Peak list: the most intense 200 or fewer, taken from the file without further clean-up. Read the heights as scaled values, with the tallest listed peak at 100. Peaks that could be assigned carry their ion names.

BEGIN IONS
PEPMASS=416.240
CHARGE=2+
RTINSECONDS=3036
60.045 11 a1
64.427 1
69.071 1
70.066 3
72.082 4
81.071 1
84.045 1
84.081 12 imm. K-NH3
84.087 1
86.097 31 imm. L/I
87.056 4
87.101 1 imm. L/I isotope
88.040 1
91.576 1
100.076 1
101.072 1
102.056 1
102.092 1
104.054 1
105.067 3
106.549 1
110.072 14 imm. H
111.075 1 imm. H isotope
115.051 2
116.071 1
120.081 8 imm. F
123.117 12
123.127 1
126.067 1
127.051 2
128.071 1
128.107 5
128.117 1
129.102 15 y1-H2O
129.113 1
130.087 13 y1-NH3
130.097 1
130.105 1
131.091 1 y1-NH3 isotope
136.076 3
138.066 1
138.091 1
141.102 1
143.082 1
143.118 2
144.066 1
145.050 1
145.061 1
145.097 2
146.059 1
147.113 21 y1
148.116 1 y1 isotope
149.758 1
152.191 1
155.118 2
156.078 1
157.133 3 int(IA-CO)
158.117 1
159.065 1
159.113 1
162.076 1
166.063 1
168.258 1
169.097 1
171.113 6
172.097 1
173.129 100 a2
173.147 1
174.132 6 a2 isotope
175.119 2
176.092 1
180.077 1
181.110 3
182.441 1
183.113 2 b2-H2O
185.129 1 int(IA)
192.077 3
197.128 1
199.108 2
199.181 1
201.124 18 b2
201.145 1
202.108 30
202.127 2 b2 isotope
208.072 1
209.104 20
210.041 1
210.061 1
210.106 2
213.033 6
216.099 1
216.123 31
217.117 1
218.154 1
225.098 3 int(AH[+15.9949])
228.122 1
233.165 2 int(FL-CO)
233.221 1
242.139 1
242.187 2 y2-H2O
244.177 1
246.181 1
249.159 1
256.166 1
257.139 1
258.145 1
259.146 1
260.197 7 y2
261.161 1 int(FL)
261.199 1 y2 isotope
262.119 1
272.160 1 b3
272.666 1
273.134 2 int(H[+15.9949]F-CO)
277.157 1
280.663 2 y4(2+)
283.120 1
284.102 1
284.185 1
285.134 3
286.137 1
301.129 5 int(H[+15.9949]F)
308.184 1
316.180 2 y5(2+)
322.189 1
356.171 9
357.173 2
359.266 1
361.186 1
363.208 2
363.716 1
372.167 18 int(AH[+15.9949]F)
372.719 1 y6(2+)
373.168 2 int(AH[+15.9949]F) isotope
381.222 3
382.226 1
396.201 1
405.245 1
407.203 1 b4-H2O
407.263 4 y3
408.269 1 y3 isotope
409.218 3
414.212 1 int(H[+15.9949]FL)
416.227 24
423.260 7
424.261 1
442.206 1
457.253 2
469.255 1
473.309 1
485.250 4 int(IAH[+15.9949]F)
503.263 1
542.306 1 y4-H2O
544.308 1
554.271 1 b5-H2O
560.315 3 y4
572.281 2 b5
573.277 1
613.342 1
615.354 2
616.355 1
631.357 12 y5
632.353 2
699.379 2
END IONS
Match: SIAH[+15.9949]FLK
Match probability: 40%
Measured neutral mass: 830.465 Da

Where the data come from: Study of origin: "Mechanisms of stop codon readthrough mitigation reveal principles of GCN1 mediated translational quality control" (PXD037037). Organisms in this study: Caenorhabditis elegans and Homo sapiens. Cleavage enzyme: trypsin. Acquired on Q Exactive HF with HCD.